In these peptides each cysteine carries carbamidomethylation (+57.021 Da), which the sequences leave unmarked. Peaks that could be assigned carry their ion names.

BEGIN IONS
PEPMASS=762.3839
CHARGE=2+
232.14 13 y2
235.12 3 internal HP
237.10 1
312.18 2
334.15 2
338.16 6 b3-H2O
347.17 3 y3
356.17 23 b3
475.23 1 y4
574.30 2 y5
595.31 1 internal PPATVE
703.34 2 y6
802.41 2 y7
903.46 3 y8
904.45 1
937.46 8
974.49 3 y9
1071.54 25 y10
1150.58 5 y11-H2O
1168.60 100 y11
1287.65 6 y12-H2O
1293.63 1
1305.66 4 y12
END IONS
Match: FAHPPATVEVQN[Deamidated]GR (confident, 99%)
PTMs: deamidation on N12 | Theoretical neutral mass: 1522.7528 Da | Intensity explained: 93% | Backbone bonds with an ion: 11 of 13 | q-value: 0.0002

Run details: Organisms in this study: Spodoptera frugiperda and Trichoplusia ni. Experimental condition: strain: High Five; material: cells; extract: tryptic peptides, high pH reversed-phase prefractionated; method: MaxQuant Andromeda peak list, HCD FTMS. Digested with trypsin. These are deconvoluted peaks, so an ion of higher charge, the precursor included, can appear at its 1+ m/z.